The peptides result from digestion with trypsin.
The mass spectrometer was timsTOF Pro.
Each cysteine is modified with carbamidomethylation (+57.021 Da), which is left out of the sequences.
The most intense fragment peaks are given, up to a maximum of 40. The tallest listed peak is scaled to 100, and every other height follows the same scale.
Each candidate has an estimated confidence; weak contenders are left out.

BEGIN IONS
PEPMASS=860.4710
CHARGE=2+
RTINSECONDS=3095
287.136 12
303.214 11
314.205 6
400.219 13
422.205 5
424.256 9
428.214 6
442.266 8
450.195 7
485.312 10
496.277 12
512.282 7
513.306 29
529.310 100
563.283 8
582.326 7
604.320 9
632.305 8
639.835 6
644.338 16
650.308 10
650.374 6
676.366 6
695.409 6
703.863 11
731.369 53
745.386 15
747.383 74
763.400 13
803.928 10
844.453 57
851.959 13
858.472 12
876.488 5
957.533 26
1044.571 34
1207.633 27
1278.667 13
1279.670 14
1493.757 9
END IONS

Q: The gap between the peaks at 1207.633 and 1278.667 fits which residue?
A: Gap of 71.034 observed, consistent with residue mass 71.037 for alanine (A).

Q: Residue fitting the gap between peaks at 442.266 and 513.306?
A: Observed difference: 71.040. Matching residue: alanine (A). Residue mass: 71.037.

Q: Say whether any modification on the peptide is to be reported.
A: Modifications to report: none.

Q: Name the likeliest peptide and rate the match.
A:
1. LISQAYSILSDPEKR, probability 0.99

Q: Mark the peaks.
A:
303.214	y2
529.310	y4
644.338	y5
731.369	y6
844.453	y7
957.533	y8
1044.571	y9
1207.633	y10
604.320	y10++
1278.667	y11
639.835	y11++
703.863	y12++
1493.757	y13
747.383	y13++
803.928	y14++
314.205	b3
442.266	b4
513.306	b5
676.366	b6
763.400	b7
876.488	b8
512.282	y4-NH3
424.256	b4-H2O
496.277	b5-NH3
745.386	b7-H2O
858.472	b8-H2O
485.312	a5
851.959	prec-NH3++
287.136	int. SQA
400.219	int. ISQA
450.195	int. SQAY
1279.670	y11 13C

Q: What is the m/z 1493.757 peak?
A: The identity of the m/z 1493.757 peak is y13: the last 13 residues (SQAYSILSDPEKR), charge 1+.

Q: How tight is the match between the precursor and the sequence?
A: Theoretical m/z = 860.4674, thus error = +4.2 ppm.